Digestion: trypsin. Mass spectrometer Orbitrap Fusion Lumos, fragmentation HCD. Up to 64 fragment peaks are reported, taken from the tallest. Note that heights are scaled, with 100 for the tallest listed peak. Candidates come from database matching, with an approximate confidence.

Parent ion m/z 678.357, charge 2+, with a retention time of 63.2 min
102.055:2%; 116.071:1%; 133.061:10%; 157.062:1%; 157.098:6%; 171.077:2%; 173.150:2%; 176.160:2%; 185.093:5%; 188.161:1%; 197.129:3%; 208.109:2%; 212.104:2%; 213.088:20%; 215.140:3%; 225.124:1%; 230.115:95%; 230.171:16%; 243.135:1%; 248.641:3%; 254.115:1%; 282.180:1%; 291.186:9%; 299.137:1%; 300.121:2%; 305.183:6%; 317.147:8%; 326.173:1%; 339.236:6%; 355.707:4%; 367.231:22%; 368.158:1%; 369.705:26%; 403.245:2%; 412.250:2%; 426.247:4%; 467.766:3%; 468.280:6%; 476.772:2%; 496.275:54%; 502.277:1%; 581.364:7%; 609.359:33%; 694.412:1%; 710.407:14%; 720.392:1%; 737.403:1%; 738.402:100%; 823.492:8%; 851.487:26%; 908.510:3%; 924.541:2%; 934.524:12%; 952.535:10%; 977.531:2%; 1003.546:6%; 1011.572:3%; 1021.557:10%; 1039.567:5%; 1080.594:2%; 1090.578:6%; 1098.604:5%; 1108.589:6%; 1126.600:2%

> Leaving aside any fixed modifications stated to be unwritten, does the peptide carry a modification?
Yes, the peptide is modified: a TMT 6/10/11-plex tag on the N-terminus.

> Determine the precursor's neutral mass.
Applying (m/z − 1.00728) × 2 yields 1354.699 Da.

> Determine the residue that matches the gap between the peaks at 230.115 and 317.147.
The spacing comes out at 87.032. That corresponds to serine (S), residue mass 87.032.

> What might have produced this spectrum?
[+229.1629]-HEIEITSSPN
Match confidence: high

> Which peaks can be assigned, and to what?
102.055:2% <imm. E>; 116.071:1% <?>; 133.061:10% <y1>; 157.062:1% <?>; 157.098:6% <int SP-CO>; 171.077:2% <?>; 173.150:2% <?>; 176.160:2% <?>; 185.093:5% <int SP>; 188.161:1% <?>; 197.129:3% <int IT-H2O>; 208.109:2% <?>; 212.104:2% <y2-H2O>; 213.088:20% <y2-NH3>; 215.140:3% <int IT>; 225.124:1% <int EI-H2O>; 230.115:95% <y2>; 230.171:16% <tag ion>; 243.135:1% <int EI>; 248.641:3% <?>; 254.115:1% <?>; 282.180:1% <?>; 291.186:9% <?>; 299.137:1% <y3-H2O>; 300.121:2% <y3-NH3>; 305.183:6% <?>; 317.147:8% <y3>; 326.173:1% <?>; 339.236:6% <a1>; 355.707:4% <?>; 367.231:22% <b1>; 368.158:1% <?>; 369.705:26% <?>; 403.245:2% <?>; 412.250:2% <?>; 426.247:4% <b5 2+>; 467.766:3% <b6-H2O 2+>; 468.280:6% <a2>; 476.772:2% <b6 2+>; 496.275:54% <b2>; 502.277:1% <?>; 581.364:7% <a3>; 609.359:33% <b3>; 694.412:1% <?>; 710.407:14% <a4>; 720.392:1% <b4-H2O>; 737.403:1% <?>; 738.402:100% <b4>; 823.492:8% <a5>; 851.487:26% <b5>; 908.510:3% <?>; 924.541:2% <a6>; 934.524:12% <b6-H2O>; 952.535:10% <b6>; 977.531:2% <?>; 1003.546:6% <?>; 1011.572:3% <a7>; 1021.557:10% <b7-H2O>; 1039.567:5% <b7>; 1080.594:2% <?>; 1090.578:6% <?>; 1098.604:5% <a8>; 1108.589:6% <b8-H2O>; 1126.600:2% <b8>

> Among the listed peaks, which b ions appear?
b1, b2, b3, b4, b5, b6, b7 and b8.

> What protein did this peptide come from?
Uncharacterized protein (Dhaf_4042, B8FT36), residues 35 to 44.

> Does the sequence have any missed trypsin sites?
Zero.

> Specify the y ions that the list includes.
y1, y2 and y3.